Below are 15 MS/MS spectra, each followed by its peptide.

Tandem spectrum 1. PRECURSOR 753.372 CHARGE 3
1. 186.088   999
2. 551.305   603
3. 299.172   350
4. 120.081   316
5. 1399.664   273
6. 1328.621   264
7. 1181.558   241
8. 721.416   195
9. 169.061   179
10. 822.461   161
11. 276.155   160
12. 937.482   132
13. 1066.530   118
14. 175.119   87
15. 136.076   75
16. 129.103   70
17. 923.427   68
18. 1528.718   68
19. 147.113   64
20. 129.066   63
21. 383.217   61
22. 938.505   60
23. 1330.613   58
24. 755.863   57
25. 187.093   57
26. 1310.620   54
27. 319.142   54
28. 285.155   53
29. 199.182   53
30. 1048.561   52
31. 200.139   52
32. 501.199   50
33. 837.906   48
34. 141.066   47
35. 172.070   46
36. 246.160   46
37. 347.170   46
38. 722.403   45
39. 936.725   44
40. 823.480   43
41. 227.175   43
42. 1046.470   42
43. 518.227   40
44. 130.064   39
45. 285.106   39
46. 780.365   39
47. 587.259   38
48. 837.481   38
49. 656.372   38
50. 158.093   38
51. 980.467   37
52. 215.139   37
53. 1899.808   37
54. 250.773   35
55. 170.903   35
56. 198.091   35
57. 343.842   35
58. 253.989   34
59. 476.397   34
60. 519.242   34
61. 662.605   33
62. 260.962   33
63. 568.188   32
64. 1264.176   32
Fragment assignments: 175.119: y(1), 246.160: y(2), 383.217: y(3), 551.305: y(5), 276.155: y(5)^2+, 721.416: y(7), 822.461: y(8), 937.482: y(9), 1066.530: y(10), 1181.558: y(11), 1328.621: y(12), 1399.664: y(13), 837.906: y(15)^2+, 923.427: y(17)^2+, 186.088: b(2), 299.172: b(3), 1310.620: y(12)-18, 755.863: y(14)-17^2+, 169.061: b(2)-17, 158.093: a(2), 172.070: internal GN, 199.182: internal II-28, 227.175: internal II, 285.155: internal IGN, 319.142: internal GNF, 347.170: internal FQA, 120.081: F immonium, 187.093: b(2) isotope
Possible peptides:
#1 GQIIGNFQAFDEDTGLPAHAR picked at isotope +1 [90%]
PTMs: none
Chemical formula: C99H149N29O32
Bonds covered: 15 of 20
Precursor neutral mass: 2257.094 Da (M+1 peak)
Residues the ladder does not order: G1-Q2, G5-N6, F7-Q8, G15-L16, P17-A18

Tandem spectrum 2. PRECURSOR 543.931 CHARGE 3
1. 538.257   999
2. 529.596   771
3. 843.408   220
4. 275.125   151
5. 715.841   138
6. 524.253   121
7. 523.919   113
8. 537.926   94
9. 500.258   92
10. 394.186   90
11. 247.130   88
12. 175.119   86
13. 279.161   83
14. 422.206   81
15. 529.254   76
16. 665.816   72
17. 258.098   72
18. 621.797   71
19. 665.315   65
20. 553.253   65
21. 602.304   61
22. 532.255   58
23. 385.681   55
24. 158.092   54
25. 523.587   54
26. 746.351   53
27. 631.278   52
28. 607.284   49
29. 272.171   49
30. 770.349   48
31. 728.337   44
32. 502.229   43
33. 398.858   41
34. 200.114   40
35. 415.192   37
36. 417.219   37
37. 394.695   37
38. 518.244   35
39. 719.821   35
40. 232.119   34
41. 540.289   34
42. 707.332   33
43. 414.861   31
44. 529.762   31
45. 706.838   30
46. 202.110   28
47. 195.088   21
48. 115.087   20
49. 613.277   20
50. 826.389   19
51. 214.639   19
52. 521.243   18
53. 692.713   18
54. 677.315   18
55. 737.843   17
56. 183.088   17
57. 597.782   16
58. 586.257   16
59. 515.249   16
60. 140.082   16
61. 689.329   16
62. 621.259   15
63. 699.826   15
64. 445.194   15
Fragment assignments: 175.119: y(1), 417.219: y(4), 602.304: y(6), 689.329: y(7), 746.351: y(8), 843.408: y(9), 422.206: y(9)^2+, 500.258: y(10)^2+, 621.797: y(12)^2+, 665.315: y(13)^2+, 715.841: y(14)^2+, 200.114: b(1), 502.229: b(4), 631.278: b(5), 394.186: b(6)^2+, 607.284: b(11)^2+, 699.826: b(13)^2+, 728.337: b(14)^2+, 158.092: y(1)-17, 826.389: y(9)-17, 706.838: y(14)-18^2+, 707.332: y(14)-17^2+, 613.277: b(5)-18, 770.349: b(6)-17, 385.681: b(6)-17^2+, 719.821: b(14)-17^2+, 537.926: precursor-18^3+, 538.257: precursor-17^3+, 665.816: y(13)^2+ isotope
Possible peptides:
#1 [Carbamyl]-RTSNERPGSGQGQGR [99%]
PTMs: carbamylation on the N-terminus
Chemical formula: C61H104N28O25
Bonds covered: 12 of 14
Precursor neutral mass: 1628.771 Da
Residues the ladder does not order: G10-Q11, G12-Q13

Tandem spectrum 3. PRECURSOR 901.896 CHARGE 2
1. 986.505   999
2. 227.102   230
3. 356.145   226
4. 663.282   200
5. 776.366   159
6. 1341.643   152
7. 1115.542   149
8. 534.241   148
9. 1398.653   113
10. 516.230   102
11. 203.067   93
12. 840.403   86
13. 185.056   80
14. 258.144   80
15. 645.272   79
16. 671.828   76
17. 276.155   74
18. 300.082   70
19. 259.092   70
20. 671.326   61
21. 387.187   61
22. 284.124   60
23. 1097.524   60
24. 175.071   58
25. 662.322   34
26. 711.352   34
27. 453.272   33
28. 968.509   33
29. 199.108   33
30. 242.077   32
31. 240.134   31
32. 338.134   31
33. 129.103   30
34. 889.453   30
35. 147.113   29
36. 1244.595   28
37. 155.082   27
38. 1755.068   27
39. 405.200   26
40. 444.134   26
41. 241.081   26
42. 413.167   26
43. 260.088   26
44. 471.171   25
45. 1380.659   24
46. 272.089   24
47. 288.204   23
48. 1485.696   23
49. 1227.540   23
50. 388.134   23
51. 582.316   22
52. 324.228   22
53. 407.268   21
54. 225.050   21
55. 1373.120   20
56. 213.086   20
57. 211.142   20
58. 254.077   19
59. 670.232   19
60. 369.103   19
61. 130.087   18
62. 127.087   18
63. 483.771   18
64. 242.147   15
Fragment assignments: 147.113: y(1), 276.155: y(2), 405.200: y(3), 534.241: y(4), 663.282: y(5), 776.366: y(6), 889.453: y(7), 986.505: y(8), 1115.542: y(9), 1244.595: y(10), 1341.643: y(11), 671.326: y(11)^2+, 1398.653: y(12), 1485.696: y(13), 203.067: b(2), 129.103: y(1)-18, 130.087: y(1)-17, 258.144: y(2)-18, 387.187: y(3)-18, 516.230: y(4)-18, 645.272: y(5)-18, 662.322: y(11)-18^2+, 1380.659: y(12)-18, 185.056: b(2)-18, 300.082: b(3)-18, 444.134: b(5)-18, 670.232: b(7)-18, 175.071: a(2), 127.087: internal GP-28, 155.082: internal GP, 199.108: internal PE-28, 211.142: internal PL, 227.102: internal PE, 241.081: internal EE-18, 242.077: internal N[Deamidated]SG-18, 259.092: internal EE, 260.088: internal N[Deamidated]SG, 284.124: internal GPE, 324.228: internal PLL, 338.134: internal PEE-18, 356.145: internal PEE, 388.134: internal EEE, 413.167: internal GPEE, 453.272: internal EPLL, 582.316: internal PLLEE, 711.352: internal PLLEEE, 671.828: y(11)^2+ isotope
Possible peptides:
#1 DSN[Deamidated]SGPEEPLLEEEEK [99%]
PTMs: deamidation on N3
Chemical formula: C74H115N17O35
Bonds covered: 14 of 15
Precursor neutral mass: 1801.777 Da
Residues the ladder does not order: D1-S2

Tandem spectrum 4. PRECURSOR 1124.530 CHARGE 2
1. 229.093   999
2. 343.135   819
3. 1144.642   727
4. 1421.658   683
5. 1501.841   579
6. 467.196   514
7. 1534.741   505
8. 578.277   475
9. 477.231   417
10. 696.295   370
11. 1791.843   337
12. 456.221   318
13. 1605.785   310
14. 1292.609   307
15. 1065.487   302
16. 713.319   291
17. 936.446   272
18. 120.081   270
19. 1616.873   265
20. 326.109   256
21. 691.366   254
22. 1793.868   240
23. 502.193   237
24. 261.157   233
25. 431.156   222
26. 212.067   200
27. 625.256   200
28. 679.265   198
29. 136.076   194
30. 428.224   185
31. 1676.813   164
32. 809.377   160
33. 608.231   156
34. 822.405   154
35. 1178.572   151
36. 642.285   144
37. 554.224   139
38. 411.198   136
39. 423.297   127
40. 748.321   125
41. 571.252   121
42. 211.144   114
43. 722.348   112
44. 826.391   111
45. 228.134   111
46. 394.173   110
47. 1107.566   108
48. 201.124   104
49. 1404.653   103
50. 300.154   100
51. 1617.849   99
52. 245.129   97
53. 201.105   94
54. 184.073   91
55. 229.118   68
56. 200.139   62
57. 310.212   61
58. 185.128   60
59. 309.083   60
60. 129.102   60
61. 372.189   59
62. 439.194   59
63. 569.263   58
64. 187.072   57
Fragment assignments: 261.157: y(2), 477.231: y(4), 578.277: y(5), 691.366: y(6), 822.405: y(7), 936.446: y(8), 1065.487: y(9), 1178.572: y(10), 1292.609: y(11), 1421.658: y(12), 1534.741: y(13), 1605.785: y(14), 1676.813: y(15), 1791.843: y(16), 229.093: b(2), 343.135: b(3), 456.221: b(4), 571.252: b(5), 642.285: b(6), 713.319: b(7), 129.102: y(1)-18, 372.189: y(3)-18, 212.067: b(2)-17, 326.109: b(3)-17, 439.194: b(4)-17, 554.224: b(5)-17, 625.256: b(6)-17, 696.295: b(7)-17, 809.377: b(8)-17, 428.224: a(4), 185.128: internal AI, 187.072: internal DA, 200.139: internal NI-28, 201.124: internal ID-28, 228.134: internal NI, 229.118: internal ID, 300.154: internal IDA
Possible peptides:
#1 NNNIDAAIENIENMLTSENK picked at isotope +1 [90%]
PTMs: none
Chemical formula: C91H151N27O37S
Bonds covered: 16 of 19
Precursor neutral mass: 2247.045 Da (M+1 peak)
Residues the ladder does not order: S17-E18, N19-K20

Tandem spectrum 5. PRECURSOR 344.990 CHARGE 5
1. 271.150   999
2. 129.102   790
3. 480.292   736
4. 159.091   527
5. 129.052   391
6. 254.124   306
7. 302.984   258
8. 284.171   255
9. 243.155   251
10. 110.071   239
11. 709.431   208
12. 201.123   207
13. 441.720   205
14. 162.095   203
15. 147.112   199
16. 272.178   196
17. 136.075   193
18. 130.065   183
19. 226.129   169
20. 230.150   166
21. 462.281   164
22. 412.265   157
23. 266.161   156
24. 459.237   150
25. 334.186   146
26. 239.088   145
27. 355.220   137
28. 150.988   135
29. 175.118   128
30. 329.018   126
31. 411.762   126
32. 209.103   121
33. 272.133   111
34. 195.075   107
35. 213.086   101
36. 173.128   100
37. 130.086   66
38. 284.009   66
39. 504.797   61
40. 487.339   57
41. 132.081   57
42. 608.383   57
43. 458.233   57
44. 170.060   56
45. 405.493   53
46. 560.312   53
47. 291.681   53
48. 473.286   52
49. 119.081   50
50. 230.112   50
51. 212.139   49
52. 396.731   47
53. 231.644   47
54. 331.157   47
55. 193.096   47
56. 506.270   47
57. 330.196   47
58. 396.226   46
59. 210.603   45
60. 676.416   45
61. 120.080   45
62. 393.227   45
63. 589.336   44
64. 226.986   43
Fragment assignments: 147.112: y(1), 284.171: y(2), 480.292: y(4), 608.383: y(5), 709.431: y(6), 355.220: y(6)^2+, 411.762: y(7)^2+, 504.797: y(8)^2+, 271.150: b(2), 129.102: y(1)-18, 130.086: y(1)-17, 266.161: y(2)-18, 462.281: y(4)-18, 560.312: y(9)-17^2+, 254.124: b(2)-17, 243.155: a(2), 212.139: internal TK-18, 213.086: internal PD, 230.112: internal TQ, 230.150: internal TK, 334.186: internal PVH, 110.071: H immonium, 159.091: W immonium, 412.265: y(7)^2+ isotope
Possible peptides:
#1 RNPDTQWITKPVHK picked at isotope +1 [90%]
PTMs: none
Chemical formula: C77H122N24O21
Bonds covered: 8 of 13
Precursor neutral mass: 1719.914 Da (M+1 peak)
Residues the ladder does not order: R1-N2, P3-Q6, P11-V12

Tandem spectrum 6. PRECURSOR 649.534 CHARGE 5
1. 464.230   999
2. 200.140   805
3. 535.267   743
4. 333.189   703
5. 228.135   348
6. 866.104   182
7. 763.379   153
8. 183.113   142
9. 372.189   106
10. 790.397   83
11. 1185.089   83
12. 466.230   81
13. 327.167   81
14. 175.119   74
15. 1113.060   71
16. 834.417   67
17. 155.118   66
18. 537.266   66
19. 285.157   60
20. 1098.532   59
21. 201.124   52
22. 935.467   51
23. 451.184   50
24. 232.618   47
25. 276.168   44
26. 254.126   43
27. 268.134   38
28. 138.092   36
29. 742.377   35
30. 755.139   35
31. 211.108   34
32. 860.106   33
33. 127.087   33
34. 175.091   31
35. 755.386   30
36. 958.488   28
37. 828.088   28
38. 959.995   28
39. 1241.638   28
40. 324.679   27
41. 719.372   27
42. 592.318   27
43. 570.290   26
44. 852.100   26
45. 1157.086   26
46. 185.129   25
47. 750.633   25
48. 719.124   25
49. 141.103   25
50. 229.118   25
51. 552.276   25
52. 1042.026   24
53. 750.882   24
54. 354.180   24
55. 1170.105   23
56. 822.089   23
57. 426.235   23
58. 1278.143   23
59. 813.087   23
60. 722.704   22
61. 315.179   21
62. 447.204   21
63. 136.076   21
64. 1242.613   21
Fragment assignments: 175.119: y(1), 276.168: y(2), 333.189: y(3), 464.230: y(4), 232.618: y(4)^2+, 535.267: y(5), 324.679: y(6)^2+, 763.379: y(7), 834.417: y(8), 935.467: y(9), 1098.532: y(10), 228.135: b(2), 285.157: b(3), 372.189: b(4), 570.290: b(6), 866.104: b(24)^3+, 315.179: y(3)-18, 447.204: y(4)-17, 211.108: b(2)-17, 354.180: b(4)-18, 552.276: b(6)-18, 200.140: a(2), 183.113: internal IS-18, 185.129: internal AI, 201.124: internal IS, 229.118: internal DL, 327.167: internal PTQ, 426.235: internal PTQV, 451.184: internal YTAD, 136.076: Y immonium
Possible peptides:
#1 NLGSPTQVISKPESKEEHAIYTADLAMGTR [90%]
PTMs: none
Chemical formula: C139H227N39O48S
Bonds covered: 14 of 29
Precursor neutral mass: 3242.634 Da
Residues the ladder does not order: N1-L2, P5-T6, Q7-I20

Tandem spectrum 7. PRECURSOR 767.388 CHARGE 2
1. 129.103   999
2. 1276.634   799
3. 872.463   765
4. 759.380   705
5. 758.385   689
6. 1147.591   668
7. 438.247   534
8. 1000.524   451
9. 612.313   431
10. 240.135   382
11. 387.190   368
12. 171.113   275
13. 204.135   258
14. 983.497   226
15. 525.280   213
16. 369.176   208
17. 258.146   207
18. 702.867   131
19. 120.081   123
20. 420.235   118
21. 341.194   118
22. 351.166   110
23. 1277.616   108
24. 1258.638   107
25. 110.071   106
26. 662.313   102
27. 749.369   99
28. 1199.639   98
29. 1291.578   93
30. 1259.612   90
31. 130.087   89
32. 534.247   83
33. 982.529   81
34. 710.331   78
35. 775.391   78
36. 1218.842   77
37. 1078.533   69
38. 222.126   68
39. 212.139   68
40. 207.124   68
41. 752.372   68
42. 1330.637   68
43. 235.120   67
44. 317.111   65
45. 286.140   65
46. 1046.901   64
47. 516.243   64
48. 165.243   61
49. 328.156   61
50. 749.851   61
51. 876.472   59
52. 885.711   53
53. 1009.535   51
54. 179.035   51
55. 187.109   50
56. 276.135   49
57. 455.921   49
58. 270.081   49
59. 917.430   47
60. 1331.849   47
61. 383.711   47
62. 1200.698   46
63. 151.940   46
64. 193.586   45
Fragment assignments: 204.135: y(2), 341.194: y(3), 438.247: y(4), 525.280: y(5), 612.313: y(6), 759.380: y(7), 872.463: y(8), 1000.524: y(9), 1147.591: y(10), 1276.634: y(11), 702.867: y(12)^2+, 258.146: b(2), 387.190: b(3), 662.313: b(5), 775.391: b(6), 1330.637: b(11), 129.103: y(1)-18, 130.087: y(1)-17, 187.109: y(2)-17, 420.235: y(4)-18, 983.497: y(9)-17, 1258.638: y(11)-18, 1259.612: y(11)-17, 240.135: b(2)-18, 369.176: b(3)-18, 516.243: b(4)-18, 1078.533: b(9)-18, 758.385: precursor-18^2+, 207.124: internal PH-28, 235.120: internal PH, 276.135: internal FQ, 110.071: H immonium, 120.081: F immonium
Possible peptides:
#1 [Acetyl]-SKEFQLFSSPHGK [99%]
PTMs: acetylation on the N-terminus
Chemical formula: C70H104N18O21
Bonds covered: 11 of 12
Precursor neutral mass: 1532.761 Da
Residues the ladder does not order: G12-K13

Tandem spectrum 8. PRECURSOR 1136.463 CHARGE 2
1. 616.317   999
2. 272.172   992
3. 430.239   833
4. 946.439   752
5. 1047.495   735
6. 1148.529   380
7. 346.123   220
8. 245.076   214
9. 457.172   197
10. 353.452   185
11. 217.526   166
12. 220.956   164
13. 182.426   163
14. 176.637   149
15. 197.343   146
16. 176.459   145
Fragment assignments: 272.172: y(2), 430.239: y(4), 616.317: y(5), 946.439: y(8), 1047.495: y(9), 1148.529: y(10), 245.076: internal ED, 346.123: internal SEE
Possible peptides:
#1 EFSEEDEEETTSQDWGTPR [90%]
PTMs: none
Chemical formula: C94H134N24O42
Bonds covered: 6 of 18
Precursor neutral mass: 2270.911 Da
Residues the ladder does not order: E1-E9, S12-D14, G16-T17, P18-R19

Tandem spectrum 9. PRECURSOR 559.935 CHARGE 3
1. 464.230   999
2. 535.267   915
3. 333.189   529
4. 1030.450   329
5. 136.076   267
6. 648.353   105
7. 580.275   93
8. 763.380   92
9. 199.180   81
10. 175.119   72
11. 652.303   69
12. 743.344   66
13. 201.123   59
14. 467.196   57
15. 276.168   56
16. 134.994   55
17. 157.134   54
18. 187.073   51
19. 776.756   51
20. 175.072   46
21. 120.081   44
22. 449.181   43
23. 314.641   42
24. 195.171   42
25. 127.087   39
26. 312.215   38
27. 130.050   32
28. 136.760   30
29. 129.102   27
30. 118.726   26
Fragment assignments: 175.119: y(1), 276.168: y(2), 333.189: y(3), 464.230: y(4), 535.267: y(5), 648.353: y(6), 763.380: y(7), 580.275: b(5), 743.344: b(6), 1030.450: b(9), 449.181: b(4)-18, 187.073: internal AD, 136.076: Y immonium
Possible peptides:
#1 EEHAIYTADLAMGTR [99%]
PTMs: none
Chemical formula: C71H112N20O25S
Bonds covered: 9 of 14
Precursor neutral mass: 1676.783 Da
Residues the ladder does not order: E1-I5, T7-A8

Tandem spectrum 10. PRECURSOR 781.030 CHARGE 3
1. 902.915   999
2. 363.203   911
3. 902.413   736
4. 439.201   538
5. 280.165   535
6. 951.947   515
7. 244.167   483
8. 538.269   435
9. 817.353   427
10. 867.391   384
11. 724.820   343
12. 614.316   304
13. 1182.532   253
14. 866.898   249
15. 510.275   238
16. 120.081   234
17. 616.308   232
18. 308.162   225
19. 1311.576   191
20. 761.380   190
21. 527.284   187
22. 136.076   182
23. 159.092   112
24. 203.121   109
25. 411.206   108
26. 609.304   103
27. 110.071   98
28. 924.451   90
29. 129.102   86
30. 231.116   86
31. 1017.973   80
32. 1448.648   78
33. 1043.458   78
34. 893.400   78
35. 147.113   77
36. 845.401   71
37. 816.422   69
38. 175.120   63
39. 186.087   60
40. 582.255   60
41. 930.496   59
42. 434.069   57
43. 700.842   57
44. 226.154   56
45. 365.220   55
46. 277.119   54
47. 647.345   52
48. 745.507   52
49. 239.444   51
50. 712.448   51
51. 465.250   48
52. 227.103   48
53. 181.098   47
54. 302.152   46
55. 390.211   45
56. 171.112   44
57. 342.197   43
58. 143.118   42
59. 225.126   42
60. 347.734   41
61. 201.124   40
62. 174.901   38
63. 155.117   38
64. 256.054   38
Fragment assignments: 147.113: y(1), 244.167: y(2), 527.284: y(5), 614.316: y(6), 761.380: y(7), 924.451: y(8), 1182.532: y(10), 1311.576: y(11), 1448.648: y(12), 724.820: y(12)^2+, 817.353: y(14)^2+, 866.898: y(15)^2+, 902.413: y(16)^2+, 951.947: y(17)^2+, 308.162: b(3), 439.201: b(4), 538.269: b(5), 609.304: b(6), 129.102: y(1)-18, 226.154: y(2)-18, 893.400: y(16)-18^2+, 181.098: a(2), 280.165: a(3), 411.206: a(4), 510.275: a(5), 143.118: internal VA-28, 171.112: internal VA, 186.087: internal GQ, 203.121: internal VM-28, 227.103: internal PE, 231.116: internal VM, 302.152: internal MVA, 110.071: H immonium, 120.081: F immonium, 136.076: Y immonium, 902.915: y(16)^2+ isotope
Possible peptides:
#1 [Gln->pyro-Glu]-QPVMVAVGQHEEEYFSGPEPK [99%]
PTMs: cyclisation to pyroglutamate on the N-terminus
Chemical formula: C105H153N25O34S
Bonds covered: 14 of 20
Precursor neutral mass: 2340.068 Da
Residues the ladder does not order: Q1-V3, G8-Q9, G17-E19

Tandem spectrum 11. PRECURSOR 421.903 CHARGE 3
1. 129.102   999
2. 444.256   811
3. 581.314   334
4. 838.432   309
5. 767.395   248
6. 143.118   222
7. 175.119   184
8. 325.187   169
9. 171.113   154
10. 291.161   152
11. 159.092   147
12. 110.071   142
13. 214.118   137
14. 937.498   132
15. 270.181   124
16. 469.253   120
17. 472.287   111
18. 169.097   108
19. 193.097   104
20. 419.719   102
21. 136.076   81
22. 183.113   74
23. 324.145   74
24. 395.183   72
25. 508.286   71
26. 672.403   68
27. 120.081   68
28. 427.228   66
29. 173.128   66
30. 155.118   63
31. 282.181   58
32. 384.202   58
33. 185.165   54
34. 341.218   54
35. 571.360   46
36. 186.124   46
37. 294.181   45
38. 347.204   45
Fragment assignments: 175.119: y(1), 347.204: y(3), 444.256: y(4), 581.314: y(5), 291.161: y(5)^2+, 767.395: y(6), 384.202: y(6)^2+, 838.432: y(7), 419.719: y(7)^2+, 427.228: y(4)-17, 214.118: y(4)-17^2+, 143.118: internal GI-28, 171.113: internal GI, 324.145: internal WH, 395.183: internal AWH, 110.071: H immonium, 159.092: W immonium
Possible peptides:
#1 [Carbamyl]-VGIIAWHPTAR [99%]
PTMs: carbamylation on the N-terminus
Chemical formula: C58H90N18O14
Bonds covered: 6 of 10
Precursor neutral mass: 1262.687 Da
Residues the ladder does not order: V1-I4, T9-A10

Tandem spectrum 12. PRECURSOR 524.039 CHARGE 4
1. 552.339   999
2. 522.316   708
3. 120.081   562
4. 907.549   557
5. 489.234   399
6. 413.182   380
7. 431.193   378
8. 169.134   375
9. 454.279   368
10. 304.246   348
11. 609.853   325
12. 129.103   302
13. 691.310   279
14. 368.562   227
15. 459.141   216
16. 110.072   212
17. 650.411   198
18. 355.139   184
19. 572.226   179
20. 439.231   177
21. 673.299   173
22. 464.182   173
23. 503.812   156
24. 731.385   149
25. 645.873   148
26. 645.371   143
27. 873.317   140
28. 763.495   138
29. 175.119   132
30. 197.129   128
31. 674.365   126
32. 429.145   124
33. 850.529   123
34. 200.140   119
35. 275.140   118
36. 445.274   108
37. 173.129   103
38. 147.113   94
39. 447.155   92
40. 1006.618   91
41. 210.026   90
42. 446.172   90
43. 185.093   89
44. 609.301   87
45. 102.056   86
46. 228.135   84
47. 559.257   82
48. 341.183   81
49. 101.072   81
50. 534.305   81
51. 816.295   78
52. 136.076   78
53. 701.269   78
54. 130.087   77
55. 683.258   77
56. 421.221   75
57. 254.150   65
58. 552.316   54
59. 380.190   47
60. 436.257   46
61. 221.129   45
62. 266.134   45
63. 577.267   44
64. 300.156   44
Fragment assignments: 175.119: y(1), 522.316: y(4), 650.411: y(5), 763.495: y(6), 850.529: y(7), 907.549: y(8), 454.279: y(8)^2+, 1006.618: y(9), 503.812: y(9)^2+, 552.339: y(10)^2+, 368.562: y(10)^3+, 609.853: y(11)^2+, 645.371: y(12)^2+, 464.182: b(4), 577.267: b(5), 691.310: b(6), 445.274: y(8)-18^2+, 446.172: b(4)-18, 447.155: b(4)-17, 559.257: b(5)-18, 673.299: b(6)-18, 101.072: a(1), 169.134: internal PV-28, 197.129: internal PV, 200.140: internal LN-28, 228.135: internal LN, 254.150: internal PVG, 300.156: internal LAD, 341.183: internal PVGS, 110.072: H immonium, 645.873: y(12)^2+ isotope
Possible peptides:
#1 QSM[Oxidation]TLNLADPVGSLKPHLR [99%]
PTMs: oxidation on M3
Chemical formula: C90H153N27O28S
Bonds covered: 13 of 18
Precursor neutral mass: 2092.127 Da
Residues the ladder does not order: Q1-T4, P16-L18

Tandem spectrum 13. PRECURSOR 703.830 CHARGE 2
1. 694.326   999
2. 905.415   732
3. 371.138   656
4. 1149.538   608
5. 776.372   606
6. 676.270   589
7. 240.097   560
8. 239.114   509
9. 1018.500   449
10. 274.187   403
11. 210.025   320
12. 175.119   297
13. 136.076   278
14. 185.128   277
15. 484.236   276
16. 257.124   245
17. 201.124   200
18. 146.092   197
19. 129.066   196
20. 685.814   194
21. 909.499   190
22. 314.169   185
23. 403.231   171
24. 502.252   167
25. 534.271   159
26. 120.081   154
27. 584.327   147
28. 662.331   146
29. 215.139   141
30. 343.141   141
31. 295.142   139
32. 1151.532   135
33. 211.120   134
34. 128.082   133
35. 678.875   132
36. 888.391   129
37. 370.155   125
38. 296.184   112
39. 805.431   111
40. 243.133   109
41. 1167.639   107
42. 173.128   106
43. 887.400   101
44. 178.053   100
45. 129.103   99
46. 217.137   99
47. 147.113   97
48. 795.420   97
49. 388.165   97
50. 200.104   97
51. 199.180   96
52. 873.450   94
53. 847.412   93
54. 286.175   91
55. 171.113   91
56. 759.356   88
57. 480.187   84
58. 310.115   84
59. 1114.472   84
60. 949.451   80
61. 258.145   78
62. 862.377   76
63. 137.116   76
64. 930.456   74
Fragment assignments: 175.119: y(1), 274.187: y(2), 403.231: y(3), 534.271: y(4), 662.331: y(5), 776.372: y(6), 905.415: y(7), 1018.500: y(8), 1149.538: y(9), 257.124: b(2), 388.165: b(3), 887.400: y(7)-18, 888.391: y(7)-17, 239.114: b(2)-18, 240.097: b(2)-17, 370.155: b(3)-18, 371.138: b(3)-17, 1114.472: b(9)-18, 694.326: precursor-18^2+, 215.139: internal LE-28, 243.133: internal LE
Possible peptides:
#1 QQMLENQMEVR picked at isotope +1 [90%]
PTMs: none
Chemical formula: C56H96N18O20S2
Bonds covered: 9 of 10
Precursor neutral mass: 1405.645 Da (M+1 peak)
Residues the ladder does not order: none

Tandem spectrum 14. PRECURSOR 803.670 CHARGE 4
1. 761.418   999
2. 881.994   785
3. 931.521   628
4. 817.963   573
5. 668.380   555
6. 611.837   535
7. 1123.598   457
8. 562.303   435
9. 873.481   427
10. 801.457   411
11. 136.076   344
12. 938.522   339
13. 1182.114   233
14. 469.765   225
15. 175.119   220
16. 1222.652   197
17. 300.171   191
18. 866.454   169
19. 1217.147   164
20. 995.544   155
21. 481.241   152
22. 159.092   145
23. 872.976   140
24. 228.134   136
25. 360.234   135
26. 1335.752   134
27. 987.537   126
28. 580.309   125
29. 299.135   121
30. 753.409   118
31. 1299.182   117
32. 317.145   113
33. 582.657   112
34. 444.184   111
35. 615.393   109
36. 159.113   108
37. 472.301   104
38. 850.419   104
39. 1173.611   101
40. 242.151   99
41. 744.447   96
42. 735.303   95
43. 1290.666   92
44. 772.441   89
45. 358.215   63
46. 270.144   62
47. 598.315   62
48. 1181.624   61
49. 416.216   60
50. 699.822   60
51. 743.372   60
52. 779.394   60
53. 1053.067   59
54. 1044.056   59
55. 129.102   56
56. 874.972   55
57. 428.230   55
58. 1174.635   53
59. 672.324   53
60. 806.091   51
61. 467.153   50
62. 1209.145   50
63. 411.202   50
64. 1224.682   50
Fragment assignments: 175.119: y(1), 360.234: y(3), 615.393: y(6), 744.447: y(7), 801.457: y(8), 938.522: y(9), 469.765: y(9)^2+, 1123.598: y(11), 562.303: y(11)^2+, 1222.652: y(12), 611.837: y(12)^2+, 1335.752: y(13), 668.380: y(13)^2+, 761.418: y(14)^2+, 817.963: y(15)^2+, 881.994: y(16)^2+, 931.521: y(17)^2+, 995.544: y(18)^2+, 1181.624: y(22)^2+, 1217.147: y(23)^2+, 416.216: b(5), 779.394: b(8), 850.419: b(9), 872.976: y(16)-18^2+, 873.481: y(16)-17^2+, 1044.056: y(19)-17^2+, 270.144: b(3)-18, 598.315: b(7)-18, 159.113: a(2), 228.134: internal QV, 242.151: internal QL, 300.171: internal LW, 317.145: internal STGA, 428.230: internal QLW, 444.184: internal SNNQ, 136.076: Y immonium, 159.092: W immonium
Possible peptides:
#1 VSTGASLYAGSNNQVQLWLVGQHGEAALGKR [99%]
PTMs: none
Chemical formula: C140H223N43O44
Bonds covered: 17 of 30
Precursor neutral mass: 3210.651 Da
Residues the ladder does not order: V1-A5, S6-Y8, G10-N13, G21-Q22, A26-L28, G29-K30

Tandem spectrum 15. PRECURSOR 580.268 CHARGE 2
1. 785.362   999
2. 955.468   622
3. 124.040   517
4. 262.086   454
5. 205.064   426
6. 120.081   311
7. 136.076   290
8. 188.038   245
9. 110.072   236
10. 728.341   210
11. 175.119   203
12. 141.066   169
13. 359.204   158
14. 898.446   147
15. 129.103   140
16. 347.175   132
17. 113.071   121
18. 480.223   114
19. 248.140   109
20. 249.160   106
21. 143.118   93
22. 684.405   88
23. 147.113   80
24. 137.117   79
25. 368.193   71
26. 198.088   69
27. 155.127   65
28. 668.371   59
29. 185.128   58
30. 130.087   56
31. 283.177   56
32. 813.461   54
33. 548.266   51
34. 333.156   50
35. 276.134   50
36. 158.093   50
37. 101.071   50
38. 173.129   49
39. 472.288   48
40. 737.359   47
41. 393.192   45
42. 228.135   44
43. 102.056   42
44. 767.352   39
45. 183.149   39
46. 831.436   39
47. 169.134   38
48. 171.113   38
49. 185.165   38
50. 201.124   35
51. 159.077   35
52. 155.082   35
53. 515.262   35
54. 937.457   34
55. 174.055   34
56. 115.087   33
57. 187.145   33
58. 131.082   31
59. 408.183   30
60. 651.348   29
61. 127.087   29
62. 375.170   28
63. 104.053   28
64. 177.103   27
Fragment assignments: 175.119: y(1), 393.192: y(3), 480.223: y(4), 728.341: y(6), 785.362: y(7), 898.446: y(8), 955.468: y(9), 205.064: b(2), 262.086: b(3), 375.170: b(4), 158.093: y(1)-17, 937.457: y(9)-18, 141.066: b(2)-64, 198.088: b(3)-64, 368.193: b(5)-64, 515.262: b(6)-64, 347.175: a(4), 548.266: precursor-64^2+, 143.118: internal GL-28, 171.113: internal GL, 228.135: internal GLG, 104.053: M immonium, 120.081: F immonium
Possible peptides:
#1 GM[Oxidation]GLGFTSSMR [99%]
PTMs: oxidation on M2
Chemical formula: C47H78N14O16S2
Bonds covered: 7 of 10
Precursor neutral mass: 1158.521 Da
Residues the ladder does not order: G1-M2, F6-T7, S9-M10

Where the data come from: Material from Homo sapiens was analysed. The peptides come from proteins digested with trypsin. Fragmentation: HCD.